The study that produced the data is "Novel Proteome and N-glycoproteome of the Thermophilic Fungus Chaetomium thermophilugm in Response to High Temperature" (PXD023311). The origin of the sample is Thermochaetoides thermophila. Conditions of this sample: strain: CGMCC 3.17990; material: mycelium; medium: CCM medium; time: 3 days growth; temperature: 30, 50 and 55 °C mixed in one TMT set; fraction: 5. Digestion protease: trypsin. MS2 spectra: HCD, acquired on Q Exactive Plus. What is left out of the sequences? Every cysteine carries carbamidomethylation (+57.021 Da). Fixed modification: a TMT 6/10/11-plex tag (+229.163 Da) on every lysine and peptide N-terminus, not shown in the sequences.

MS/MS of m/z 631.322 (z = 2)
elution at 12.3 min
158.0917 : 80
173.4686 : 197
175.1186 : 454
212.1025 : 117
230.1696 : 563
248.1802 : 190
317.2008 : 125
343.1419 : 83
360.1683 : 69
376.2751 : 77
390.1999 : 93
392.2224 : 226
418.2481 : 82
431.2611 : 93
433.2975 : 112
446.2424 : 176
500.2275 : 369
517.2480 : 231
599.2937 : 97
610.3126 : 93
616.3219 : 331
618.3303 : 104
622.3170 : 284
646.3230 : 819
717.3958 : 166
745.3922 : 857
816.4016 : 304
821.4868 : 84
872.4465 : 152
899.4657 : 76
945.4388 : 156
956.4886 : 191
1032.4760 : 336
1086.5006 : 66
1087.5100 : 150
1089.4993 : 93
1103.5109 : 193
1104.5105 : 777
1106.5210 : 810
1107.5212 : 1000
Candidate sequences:
1) SEAEVPGGMR | secure
Modified residues: only the fixed ones | Share of listed intensity explained: 54% | Cleavages seen: 7 of 9 | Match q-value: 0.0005 | Measured neutral mass: 1260.629 Da
Assigned peaks:
158.0917 : 80 = y_1-NH3
173.4686 : 197 = n/a
175.1186 : 454 = y_1
212.1025 : 117 = int(PGG)
230.1696 : 563 = whole tag
248.1802 : 190 = n/a
317.2008 : 125 = b_1
343.1419 : 83 = int(PGGM)
360.1683 : 69 = n/a
376.2751 : 77 = n/a
390.1999 : 93 = n/a
392.2224 : 226 = n/a
418.2481 : 82 = a_2
431.2611 : 93 = n/a
433.2975 : 112 = n/a
446.2424 : 176 = b_2
500.2275 : 369 = y_5-NH3
517.2480 : 231 = y_5
599.2937 : 97 = y_6-NH3
610.3126 : 93 = n/a
616.3219 : 331 = y_6
618.3303 : 104 = a_4
622.3170 : 284 = parent-H2O++
646.3230 : 819 = b_4
717.3958 : 166 = a_5
745.3922 : 857 = b_5
816.4016 : 304 = y_8
821.4868 : 84 = n/a
872.4465 : 152 = n/a
899.4657 : 76 = b_7
945.4388 : 156 = y_9
956.4886 : 191 = b_8
1032.4760 : 336 = n/a
1086.5006 : 66 = n/a
1087.5100 : 150 = n/a
1089.4993 : 93 = n/a
1103.5109 : 193 = n/a
1104.5105 : 777 = n/a
1106.5210 : 810 = n/a
1107.5212 : 1000 = n/a